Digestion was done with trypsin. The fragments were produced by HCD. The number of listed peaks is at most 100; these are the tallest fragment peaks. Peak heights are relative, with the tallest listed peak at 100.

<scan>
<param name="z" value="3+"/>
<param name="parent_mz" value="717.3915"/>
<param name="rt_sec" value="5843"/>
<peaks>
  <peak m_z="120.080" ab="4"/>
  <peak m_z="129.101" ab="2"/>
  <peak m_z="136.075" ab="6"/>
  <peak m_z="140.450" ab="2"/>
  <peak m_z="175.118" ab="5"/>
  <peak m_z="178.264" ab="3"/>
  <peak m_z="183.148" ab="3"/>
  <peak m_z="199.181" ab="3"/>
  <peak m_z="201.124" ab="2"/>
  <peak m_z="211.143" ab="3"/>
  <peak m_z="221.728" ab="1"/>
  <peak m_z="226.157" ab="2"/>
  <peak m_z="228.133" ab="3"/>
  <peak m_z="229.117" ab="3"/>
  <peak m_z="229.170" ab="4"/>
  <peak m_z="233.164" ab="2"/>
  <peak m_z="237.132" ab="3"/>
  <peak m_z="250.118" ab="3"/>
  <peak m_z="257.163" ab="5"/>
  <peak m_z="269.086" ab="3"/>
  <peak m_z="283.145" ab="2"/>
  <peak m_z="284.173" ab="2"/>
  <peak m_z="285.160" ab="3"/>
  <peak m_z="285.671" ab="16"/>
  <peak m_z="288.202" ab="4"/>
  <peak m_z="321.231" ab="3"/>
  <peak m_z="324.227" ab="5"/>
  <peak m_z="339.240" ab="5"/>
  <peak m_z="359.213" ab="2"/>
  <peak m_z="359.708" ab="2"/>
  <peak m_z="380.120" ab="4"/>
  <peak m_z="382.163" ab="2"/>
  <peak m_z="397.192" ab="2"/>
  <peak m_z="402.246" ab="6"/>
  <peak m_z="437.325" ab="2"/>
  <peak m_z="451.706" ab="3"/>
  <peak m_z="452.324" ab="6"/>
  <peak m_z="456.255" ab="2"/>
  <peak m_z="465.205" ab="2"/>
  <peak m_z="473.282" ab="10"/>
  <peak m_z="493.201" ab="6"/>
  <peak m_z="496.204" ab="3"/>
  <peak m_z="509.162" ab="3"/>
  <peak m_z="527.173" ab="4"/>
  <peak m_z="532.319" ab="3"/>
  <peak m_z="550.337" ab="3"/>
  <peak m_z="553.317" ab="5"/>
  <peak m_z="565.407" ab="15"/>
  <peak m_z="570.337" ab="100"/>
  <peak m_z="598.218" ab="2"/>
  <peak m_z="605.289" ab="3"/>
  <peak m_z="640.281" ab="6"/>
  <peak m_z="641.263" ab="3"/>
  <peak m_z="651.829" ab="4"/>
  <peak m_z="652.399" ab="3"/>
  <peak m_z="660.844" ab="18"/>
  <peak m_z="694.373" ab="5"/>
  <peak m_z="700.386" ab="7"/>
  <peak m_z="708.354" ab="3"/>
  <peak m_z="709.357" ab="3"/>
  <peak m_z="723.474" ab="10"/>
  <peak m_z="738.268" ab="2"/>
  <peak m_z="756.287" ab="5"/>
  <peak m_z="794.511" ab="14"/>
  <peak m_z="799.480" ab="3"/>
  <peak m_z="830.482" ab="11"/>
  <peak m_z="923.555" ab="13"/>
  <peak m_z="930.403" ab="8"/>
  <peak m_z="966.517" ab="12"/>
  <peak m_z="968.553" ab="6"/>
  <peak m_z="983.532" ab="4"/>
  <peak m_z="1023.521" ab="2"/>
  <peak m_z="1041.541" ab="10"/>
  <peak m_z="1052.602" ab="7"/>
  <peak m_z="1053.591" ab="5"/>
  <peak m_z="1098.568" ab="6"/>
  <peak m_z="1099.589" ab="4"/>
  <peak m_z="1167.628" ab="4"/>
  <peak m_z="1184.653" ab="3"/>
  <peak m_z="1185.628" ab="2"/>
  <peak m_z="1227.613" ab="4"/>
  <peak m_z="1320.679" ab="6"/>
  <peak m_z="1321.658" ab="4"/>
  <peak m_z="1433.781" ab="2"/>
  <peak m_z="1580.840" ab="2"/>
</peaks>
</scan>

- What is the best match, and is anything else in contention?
  KPILISAAEEDH(+15.99)IFPANLR
Certainty: 90%

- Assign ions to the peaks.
  120.080 = Imm-F | 175.118 = y1 | 183.148 = internal-PI-CO | 201.124 = internal-IS | 211.143 = internal-PI | 226.157 = b2 | 228.133 = internal-NL | 269.086 = internal-DH(+15.99) | 285.671 = y5++ | 288.202 = y2 | 321.231 = b3-H2O | 324.227 = internal-PIL | 339.240 = b3 | 402.246 = y3 | 452.324 = b4 | 456.255 = y4-NH3 | 473.282 = y4 | 527.173 = internal-EEDH(+15.99) | 553.317 = y5-NH3 | 565.407 = b5 | 570.337 = y5 | 651.829 = b12-H2O++ | 660.844 = b12++ | 700.386 = y6-NH3 | 723.474 = b7 | 794.511 = b8 | 830.482 = y7 | 923.555 = b9 | 966.517 = y8-NH3 | 983.532 = y8 | 1052.602 = b10 | 1098.568 = y9 | 1167.628 = b11 | 1227.613 = y10 | 1320.679 = b12 | 1433.781 = b13 | 1580.840 = b14